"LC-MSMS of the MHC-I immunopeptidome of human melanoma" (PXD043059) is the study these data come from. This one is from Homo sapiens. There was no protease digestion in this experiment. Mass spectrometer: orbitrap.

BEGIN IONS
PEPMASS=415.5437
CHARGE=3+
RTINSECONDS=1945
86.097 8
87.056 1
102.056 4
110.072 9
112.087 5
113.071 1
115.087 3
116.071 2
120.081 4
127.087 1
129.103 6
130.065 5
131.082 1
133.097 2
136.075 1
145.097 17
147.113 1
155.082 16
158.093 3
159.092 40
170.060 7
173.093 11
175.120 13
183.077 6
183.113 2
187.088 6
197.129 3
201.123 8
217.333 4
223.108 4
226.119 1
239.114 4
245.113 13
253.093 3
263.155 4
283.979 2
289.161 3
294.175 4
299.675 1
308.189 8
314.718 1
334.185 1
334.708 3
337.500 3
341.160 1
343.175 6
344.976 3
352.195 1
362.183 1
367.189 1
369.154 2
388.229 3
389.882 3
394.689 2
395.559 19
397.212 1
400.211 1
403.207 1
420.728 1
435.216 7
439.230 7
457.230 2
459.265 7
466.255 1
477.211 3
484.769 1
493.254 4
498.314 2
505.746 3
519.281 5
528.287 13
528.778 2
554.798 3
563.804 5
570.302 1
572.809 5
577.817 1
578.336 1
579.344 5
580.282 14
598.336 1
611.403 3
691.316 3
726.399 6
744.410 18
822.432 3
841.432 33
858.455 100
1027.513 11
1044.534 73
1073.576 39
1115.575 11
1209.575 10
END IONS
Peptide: EAWNERAVNR, near certain
Modifications: none; Chemical formula: C52H81N19O17; Share of listed intensity explained: 52%; Bonds covered: 9 of 9; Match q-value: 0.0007; Species: Homo sapiens; Residues the ladder does not order: none
Peak identities: 175.12: y1 | 289.16: y2 | 388.23: y3 | 459.27: y4 | 308.19: y5²⁺ | 744.41: y6 | 858.46: y7 | 1044.53: y8 | 1115.58: y9 | 158.09: y1-NH3 | 598.34: y5-NH3 | 299.68: y5-NH3²⁺ | 726.40: y6-H2O | 841.43: y7-NH3 | 420.73: y7-H2O²⁺ | 1027.51: y8-NH3 | 183.08: b2-H2O | 369.15: b3-H2O | 102.06: a1 | 173.09: a2 | 87.06: immonium N | 112.09: immonium R-NH3 | 159.09: immonium W